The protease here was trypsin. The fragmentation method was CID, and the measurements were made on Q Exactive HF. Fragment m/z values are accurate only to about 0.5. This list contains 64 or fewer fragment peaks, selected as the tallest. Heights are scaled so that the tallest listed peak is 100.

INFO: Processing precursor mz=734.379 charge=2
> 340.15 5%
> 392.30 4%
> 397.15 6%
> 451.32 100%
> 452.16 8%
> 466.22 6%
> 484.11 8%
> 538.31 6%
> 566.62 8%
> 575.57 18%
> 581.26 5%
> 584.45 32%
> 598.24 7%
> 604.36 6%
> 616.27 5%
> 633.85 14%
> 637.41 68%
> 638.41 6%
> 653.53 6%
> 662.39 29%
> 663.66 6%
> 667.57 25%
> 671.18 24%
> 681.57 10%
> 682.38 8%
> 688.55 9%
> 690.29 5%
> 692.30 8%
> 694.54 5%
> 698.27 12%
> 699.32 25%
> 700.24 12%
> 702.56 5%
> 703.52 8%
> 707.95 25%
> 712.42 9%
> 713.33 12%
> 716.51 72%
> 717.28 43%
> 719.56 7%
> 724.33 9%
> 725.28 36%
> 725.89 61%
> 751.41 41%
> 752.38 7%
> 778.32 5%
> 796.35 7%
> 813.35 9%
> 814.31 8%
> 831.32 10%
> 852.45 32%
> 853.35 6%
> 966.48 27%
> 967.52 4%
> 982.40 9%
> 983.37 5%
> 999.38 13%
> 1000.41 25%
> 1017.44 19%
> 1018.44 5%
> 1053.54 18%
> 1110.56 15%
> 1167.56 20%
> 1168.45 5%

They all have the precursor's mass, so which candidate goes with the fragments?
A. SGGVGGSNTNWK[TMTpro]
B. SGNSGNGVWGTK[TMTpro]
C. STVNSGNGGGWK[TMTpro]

Candidate A. Matched b and y ions by option: 15 for A, 3 for B and 7 for C.

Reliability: 99%
Identified fragments: {"b5-H2O": 340.15, "b6-H2O": 397.15, "y1": 451.32, "y1 iso1": 452.16, "b7-H2O": 484.11, "y8++": 584.45, "b8-H2O": 598.24, "b8": 616.27, "y9++": 633.85, "y2": 637.41, "y2 iso1": 638.41, "y10++": 662.39, "b9-H2O": 699.32, "precursor-H2O++": 725.28, "y3": 751.41, "y3 iso1": 752.38, "b10-H2O": 813.35, "b10": 831.32, "y4": 852.45, "y4 iso1": 853.35, "y5": 966.48, "y5 iso1": 967.52, "b11-H2O": 999.38, "b11-NH3": 1000.41, "b11": 1017.44, "b11 iso1": 1018.44, "y6": 1053.54, "y7": 1110.56, "y8": 1167.56, "y8 iso1": 1168.45}